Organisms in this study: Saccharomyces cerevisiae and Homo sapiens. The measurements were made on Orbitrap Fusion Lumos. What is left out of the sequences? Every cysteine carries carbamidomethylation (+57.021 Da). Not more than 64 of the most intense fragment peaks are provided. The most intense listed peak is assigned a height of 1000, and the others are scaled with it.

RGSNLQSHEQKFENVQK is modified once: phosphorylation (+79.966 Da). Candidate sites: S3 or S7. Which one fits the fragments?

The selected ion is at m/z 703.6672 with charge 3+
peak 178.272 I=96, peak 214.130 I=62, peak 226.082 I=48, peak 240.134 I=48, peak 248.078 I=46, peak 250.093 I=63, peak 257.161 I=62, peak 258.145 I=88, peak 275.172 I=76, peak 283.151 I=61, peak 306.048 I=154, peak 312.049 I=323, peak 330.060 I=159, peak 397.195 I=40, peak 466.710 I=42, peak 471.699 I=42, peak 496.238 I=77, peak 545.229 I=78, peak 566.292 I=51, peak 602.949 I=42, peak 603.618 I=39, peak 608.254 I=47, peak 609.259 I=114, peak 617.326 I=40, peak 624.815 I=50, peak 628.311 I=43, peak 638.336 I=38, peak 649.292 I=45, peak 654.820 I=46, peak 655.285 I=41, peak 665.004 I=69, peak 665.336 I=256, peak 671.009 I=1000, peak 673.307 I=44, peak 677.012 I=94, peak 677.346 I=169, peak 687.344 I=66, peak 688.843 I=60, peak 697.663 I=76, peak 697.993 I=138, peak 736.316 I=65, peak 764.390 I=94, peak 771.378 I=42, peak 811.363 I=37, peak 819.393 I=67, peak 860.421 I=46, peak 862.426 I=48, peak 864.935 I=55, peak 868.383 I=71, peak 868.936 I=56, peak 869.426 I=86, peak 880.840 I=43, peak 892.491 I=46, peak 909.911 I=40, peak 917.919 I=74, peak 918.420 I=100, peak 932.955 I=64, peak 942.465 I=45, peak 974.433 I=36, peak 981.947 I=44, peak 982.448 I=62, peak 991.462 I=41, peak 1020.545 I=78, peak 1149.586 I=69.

RGS[Phospho]NLQSHEQKFENVQK, modified at S3. Localization to S3 is in line with y11²⁺ at 687.344, b6 at 736.316 and y14²⁺ at 864.935; localization to S7 is not.

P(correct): 0.99
Annotation:
  671.009 parent-H3PO4³⁺
  697.993 parent-NH3³⁺
  609.259 b10²⁺
  918.420 b15²⁺ isotope
  764.390 y6
  258.145 y2-NH3
  869.426 b15-H3PO4²⁺ isotope
  1020.545 y8
  545.229 b9²⁺
  496.238 b9-H3PO4²⁺
  697.663 parent-H2O³⁺
  275.172 y2
  917.919 b15²⁺
  868.383 b14²⁺
  1149.586 y9
  819.393 b14-H3PO4²⁺
  687.344 y11²⁺
  736.316 b6
  932.955 b16-H3PO4²⁺
  982.448 b16²⁺ isotope
  214.130 b2
  257.161 y2-H2O
  283.151 b3-H3PO4
  868.936 b15-H3PO4²⁺
  864.935 y14²⁺
  566.292 y9-H2O²⁺
  862.426 b8-H3PO4
  608.254 b5
  892.491 y7
  673.307 b11²⁺
  981.947 b16²⁺
  471.699 b8-H2O²⁺
  991.462 b9-H3PO4
  617.326 y5
  397.195 b4-H3PO4
  638.336 b6-H3PO4
  811.363 b13²⁺